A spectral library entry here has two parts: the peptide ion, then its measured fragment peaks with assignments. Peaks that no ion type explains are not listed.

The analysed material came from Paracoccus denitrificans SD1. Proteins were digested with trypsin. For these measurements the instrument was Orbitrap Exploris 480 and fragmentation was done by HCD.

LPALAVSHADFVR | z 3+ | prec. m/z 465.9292
110.072  611 <H immonium>
120.081  276 <F immonium>
141.102  583 <int. PA-CO>
157.134  188 <int. AL-CO>
169.097  594 <int. PA>
175.119  317 <y1>
183.149  321 <a2>
185.129  352 <int. AL>
211.144  195 <b2>
256.165  203 <int. ALA>
282.181  219 <b3>
353.218  206 <int. PALA>
372.693  205 <y6++>
416.209  323 <y7++>
421.257  218 <y3>
428.235  1000 <y12+++>
501.261  511 <y9++>
536.283  201 <y4>
557.804  542 <y10++>
593.322  704 <y11++>
607.320  384 <y5>
641.848  236 <y12++>
744.378  249 <y6>
831.410  595 <y7>
930.477  251 <y8>
1001.515  220 <y9>
1114.592  60 <y10>
Confidence in the match: 99%

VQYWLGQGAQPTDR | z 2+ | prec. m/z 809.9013
136.076  50 <Y immonium>
159.092  58 <W immonium>
175.119  166 <y1>
200.139  30 <a2>
211.108  141 <b2-NH3>
228.134  756 <b2>
264.133  22 <int. QY-CO>
272.177  33 <int. WL-CO>
290.144  24 <y2>
292.128  44 <int. QY>
300.171  37 <int. WL>
322.155  124 <int. YW-CO>
350.149  215 <int. YW>
374.171  18 <b3-NH3>
391.197  405 <b3>
463.233  65 <int. YWL>
470.235  11 <y4-H2O>
471.221  42 <y4-NH3>
478.208  65 <int. QYW>
488.246  399 <y4>
549.281  70 <a4>
577.277  93 <b4>
591.290  48 <int. QYWL>
599.280  20 <y5-NH3>
616.304  94 <y5>
662.364  21 <a5>
687.340  75 <y6>
690.361  86 <b5>
744.362  321 <y7>
747.386  25 <b6>
751.366  32 <y13-H2O++>
855.394  31 <y8-NH3>
872.422  140 <y8>
912.413  65 <y9-NH3>
929.443  1000 <y9>
1003.497  17 <b9>
1025.501  22 <y10-NH3>
1042.527  520 <y10>
1228.606  348 <b11>
1374.652  26 <y12-NH3>
1391.670  388 <y12>
Confidence in the match: 99%

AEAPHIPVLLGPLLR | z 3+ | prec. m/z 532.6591
110.072  74 <H immonium>
127.087  30 <int. GP-CO>
155.081  58 <int. GP>
169.134  26 <int. PV-CO>
171.114  23 <int. LG>
173.092  94 <a2>
175.119  190 <y1>
183.150  29 <int. IP-CO>
197.128  18 <int. PV>
201.086  119 <b2>
211.145  23 <int. IP>
223.155  23 <int. HI-CO>
235.120  129 <int. PH>
249.674  268 <y4++>
251.151  28 <int. HI>
268.166  48 <int. LGP>
272.124  17 <b3>
278.185  27 <y5++>
288.204  55 <y2>
306.157  54 <int. APH>
310.163  17 <b6++>
334.726  17 <y6++>
348.203  62 <int. PHI>
358.688  47 <b7++>
401.285  97 <y3>
419.241  72 <int. APHI>
478.244  18 <a5>
481.313  20 <y4-NH3>
498.338  432 <y4>
506.236  129 <b5>
538.340  19 <y5-NH3>
555.361  1000 <y5>
591.326  129 <a6>
619.319  403 <b6>
668.445  549 <y6>
716.372  22 <b7>
781.527  152 <y7>
815.437  395 <b8>
928.523  283 <b9>
977.650  149 <y9>
Confidence in the match: 99%

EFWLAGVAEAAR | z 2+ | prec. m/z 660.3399
102.056  47 <a1>
120.081  151 <F immonium>
143.118  16 <int. VA-CO>
157.134  41 <int. LA-CO>
159.092  911 <W immonium>
171.113  16 <int. VA>
175.119  125 <y1>
185.129  24 <int. LA>
201.088  15 <int. AE>
228.135  17 <int. AGV>
249.123  217 <a2>
259.108  44 <b2-H2O>
277.118  240 <b2>
300.169  107 <y3-NH3>
317.193  93 <y3>
334.154  49 <int. FW>
371.206  24 <int. WLA>
445.187  234 <b3-H2O>
446.238  43 <y4>
463.198  195 <b3>
513.772  62 <y10-NH3++>
517.274  183 <y5>
558.270  40 <b4-H2O>
576.282  45 <b4>
616.341  102 <y6>
673.362  818 <y7>
686.334  19 <b6-H2O>
744.399  1000 <y8>
857.483  472 <y9>
1043.564  176 <y10>
Confidence in the match: 99%